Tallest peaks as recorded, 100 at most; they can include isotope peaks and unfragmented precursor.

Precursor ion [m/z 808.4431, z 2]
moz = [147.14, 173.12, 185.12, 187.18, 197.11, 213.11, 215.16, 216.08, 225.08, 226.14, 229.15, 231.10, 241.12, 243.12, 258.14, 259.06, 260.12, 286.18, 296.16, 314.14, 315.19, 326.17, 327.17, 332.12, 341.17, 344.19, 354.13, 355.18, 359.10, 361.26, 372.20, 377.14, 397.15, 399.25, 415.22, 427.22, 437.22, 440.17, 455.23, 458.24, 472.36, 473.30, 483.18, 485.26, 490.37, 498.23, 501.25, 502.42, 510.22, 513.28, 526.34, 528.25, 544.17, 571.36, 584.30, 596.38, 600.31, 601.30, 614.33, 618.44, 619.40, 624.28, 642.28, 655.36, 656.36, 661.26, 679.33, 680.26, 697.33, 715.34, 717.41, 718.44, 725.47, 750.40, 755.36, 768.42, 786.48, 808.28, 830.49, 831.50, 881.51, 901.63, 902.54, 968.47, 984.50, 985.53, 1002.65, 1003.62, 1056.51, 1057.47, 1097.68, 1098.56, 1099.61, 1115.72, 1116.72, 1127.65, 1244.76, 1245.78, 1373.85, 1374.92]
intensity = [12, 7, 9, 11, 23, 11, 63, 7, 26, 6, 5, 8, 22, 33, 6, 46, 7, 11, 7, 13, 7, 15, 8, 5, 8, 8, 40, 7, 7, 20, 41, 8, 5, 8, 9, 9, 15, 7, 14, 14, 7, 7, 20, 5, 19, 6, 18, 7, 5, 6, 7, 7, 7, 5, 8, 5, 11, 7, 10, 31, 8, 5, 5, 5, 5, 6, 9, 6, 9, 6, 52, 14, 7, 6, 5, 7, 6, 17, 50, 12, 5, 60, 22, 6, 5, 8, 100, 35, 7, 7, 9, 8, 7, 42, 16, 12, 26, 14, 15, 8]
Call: ELEELTALVQETLK
Reliability: 99%
Alternative assignments: none
Explained intensity: 62% | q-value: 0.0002
Fragment matches: y1 147.14, y3 361.26, y4 490.37, y5 618.44, y6 717.41, y7 830.49, y8 901.63, y9 1002.65, y10 1115.72, y11 1244.76, y12 1373.85, b2 243.12, b3 372.20, b4 501.25, b5 614.33, b6 715.34, b7 786.48, y4-H2O 472.36, y5-H2O 600.31, y9-NH3 985.53, y10-H2O 1097.68, b2-H2O 225.08, b3-H2O 354.13, b4-H2O 483.18, b5-H2O 596.38, b6-H2O 697.33, b7-H2O 768.42, b8-H2O 881.51, a2 215.16, b4 isotope 502.42, y5 isotope 619.40, y6 isotope 718.44, y7 isotope 831.50, y8 isotope 902.54, y9 isotope 1003.62, y10-H2O isotope 1098.56, y10 isotope 1116.72, y11 isotope 1245.78, y12 isotope 1374.92

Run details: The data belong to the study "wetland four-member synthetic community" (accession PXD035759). Experimental condition: organism: Ruminiclostridium cellulolyticum + Desulfovibrio vulgaris + Methanospirillum hungatei + Methanosaeta concilii; strain: H10 + Hildenborough + JF-1 + GP6; material: cells (quad-culture cell pellet); medium: modified VM medium with 10 g/L cellulose. The proteins were cleaved with trypsin. Fragmentation was carried out by HCD, with LTQ Orbitrap Elite as the instrument. Fragments were measured at unit resolution, so match them within 0.5 m/z.